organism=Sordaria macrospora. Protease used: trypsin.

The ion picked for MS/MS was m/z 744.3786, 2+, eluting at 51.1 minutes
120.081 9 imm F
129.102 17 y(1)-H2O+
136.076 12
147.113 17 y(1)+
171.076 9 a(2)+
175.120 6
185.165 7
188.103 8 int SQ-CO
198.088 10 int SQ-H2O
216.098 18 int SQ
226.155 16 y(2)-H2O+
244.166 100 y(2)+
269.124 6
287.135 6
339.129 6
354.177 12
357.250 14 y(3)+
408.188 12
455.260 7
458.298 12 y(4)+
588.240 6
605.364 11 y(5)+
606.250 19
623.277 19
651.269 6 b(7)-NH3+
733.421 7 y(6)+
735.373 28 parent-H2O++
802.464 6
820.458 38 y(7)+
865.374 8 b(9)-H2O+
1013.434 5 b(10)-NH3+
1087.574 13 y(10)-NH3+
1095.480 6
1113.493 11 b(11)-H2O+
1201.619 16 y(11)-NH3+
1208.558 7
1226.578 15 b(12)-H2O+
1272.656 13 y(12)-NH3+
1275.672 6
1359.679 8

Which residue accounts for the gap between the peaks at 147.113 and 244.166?
Gap 97.053: proline (P), residue mass 97.053.

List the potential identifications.
[Gln->pyro-Glu]-QSANNGISQFTLPK (secure)

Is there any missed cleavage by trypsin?
It has none.